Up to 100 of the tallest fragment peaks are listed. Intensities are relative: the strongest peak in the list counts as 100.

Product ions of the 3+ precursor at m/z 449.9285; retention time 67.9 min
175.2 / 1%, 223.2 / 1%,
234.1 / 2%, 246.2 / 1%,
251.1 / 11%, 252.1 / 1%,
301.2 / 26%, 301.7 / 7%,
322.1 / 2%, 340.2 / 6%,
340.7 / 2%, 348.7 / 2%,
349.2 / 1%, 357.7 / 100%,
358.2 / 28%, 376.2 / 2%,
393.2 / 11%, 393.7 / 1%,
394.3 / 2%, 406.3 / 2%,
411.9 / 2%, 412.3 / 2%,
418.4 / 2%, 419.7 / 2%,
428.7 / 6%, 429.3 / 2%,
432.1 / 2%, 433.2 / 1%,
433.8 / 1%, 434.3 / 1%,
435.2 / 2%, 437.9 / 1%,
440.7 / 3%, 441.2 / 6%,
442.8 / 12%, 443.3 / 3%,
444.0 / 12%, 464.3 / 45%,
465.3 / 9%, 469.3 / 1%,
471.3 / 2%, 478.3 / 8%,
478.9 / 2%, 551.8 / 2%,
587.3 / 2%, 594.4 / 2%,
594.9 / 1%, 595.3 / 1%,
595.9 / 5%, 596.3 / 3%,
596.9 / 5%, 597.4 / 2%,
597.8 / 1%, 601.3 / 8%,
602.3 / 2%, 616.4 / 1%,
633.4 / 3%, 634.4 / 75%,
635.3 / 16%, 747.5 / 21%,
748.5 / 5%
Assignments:
y(3): 393.2
y(4): 464.3
y(5): 601.3
y(5)++: 301.2
y(6)++: 357.7
b(1): 418.4
b(3): 634.4
b(4): 747.5
b(5)++: 442.8
b(6)++: 478.3
b(8)++: 587.3
y(3)-NH3: 376.2
y(4) isotope: 465.3
y(5) isotope: 602.3
b(3) isotope: 635.3
b(4) isotope: 748.5
Possible sequences:
  (tmtpro)-LTDLHAFAR (99%)
Molecular formula: C55[13C]7H99N15[15N]2O16
Calculated monoisotopic mass: 1346.7631 Da
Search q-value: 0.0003
Order taken from the database: T2-D3, F7-A8

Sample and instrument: The sample was sourced from Streptomyces formicae. Proteins were subjected to digestion with trypsin. Note that the data were acquired on Orbitrap Eclipse with CID fragmentation. Fragment m/z values are accurate only to about 0.5.